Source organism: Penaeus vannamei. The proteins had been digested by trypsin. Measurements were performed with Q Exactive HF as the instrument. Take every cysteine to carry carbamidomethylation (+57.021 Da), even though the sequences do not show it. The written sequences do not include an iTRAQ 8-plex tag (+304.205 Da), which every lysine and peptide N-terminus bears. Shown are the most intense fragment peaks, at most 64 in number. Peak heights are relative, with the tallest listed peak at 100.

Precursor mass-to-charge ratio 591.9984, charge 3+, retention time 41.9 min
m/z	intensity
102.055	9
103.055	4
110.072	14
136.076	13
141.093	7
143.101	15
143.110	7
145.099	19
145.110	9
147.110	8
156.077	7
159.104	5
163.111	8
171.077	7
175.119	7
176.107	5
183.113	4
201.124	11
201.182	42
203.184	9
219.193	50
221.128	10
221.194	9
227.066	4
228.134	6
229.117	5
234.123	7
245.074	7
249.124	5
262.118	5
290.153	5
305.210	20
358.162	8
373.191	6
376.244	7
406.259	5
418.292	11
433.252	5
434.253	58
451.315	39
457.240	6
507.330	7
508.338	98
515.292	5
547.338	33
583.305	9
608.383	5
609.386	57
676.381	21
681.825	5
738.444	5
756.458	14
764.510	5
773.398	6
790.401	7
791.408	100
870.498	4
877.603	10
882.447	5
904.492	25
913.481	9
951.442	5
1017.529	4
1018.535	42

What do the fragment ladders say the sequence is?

The precursor at m/z 591.9984 with charge 3+ has a neutral mass of 1772.973 Da.

y series, C-terminal end first, starting from the mass of water plus a proton (19.018):
y1 451.315: +432.297 = K(+304.21)
y2 508.338: +57.023 = G
y3 609.386: +101.048 = T
y4 756.458: +147.072 = F
y5 870.498: +114.040 = N
Delta mass, final y ion to intact peptide (MH+): 903.48 = an unresolved gap

b ladder as read from the N-terminus, with a proton (1.007) as the base:
b1 434.253: +433.246 = E with the terminal +304.21
b2 547.338: +113.085 = L/I
b3 676.381: +129.043 = E
b4 791.408: +115.027 = D
b5 904.492: +113.084 = L/I
b6 1018.535: +114.043 = N

Peptide matched to the spectrum: EIEDLNFTGK, computed mass 1772.977 Da. The masses do not tell L from I, so that choice is not read from the ladders.

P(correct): 99%
Marked peaks: imm(E) at 102.055, DL-CO internal at 201.124, FT-CO internal at 221.128, LN internal at 228.134, DL internal at 229.117, NF-CO internal at 234.123, FT internal at 249.124, NF internal at 262.118, whole tag at 305.210, IED internal at 358.162, a1+ at 406.259, b1+ at 434.253, y1+ at 451.315, y2+ at 508.338, b2+ at 547.338, y3+ at 609.386, b3+ at 676.381, y4-H2O+ at 738.444, y4+ at 756.458, b4-H2O+ at 773.398, b4+ at 791.408, y5+ at 870.498, b5+ at 904.492, b6+ at 1018.535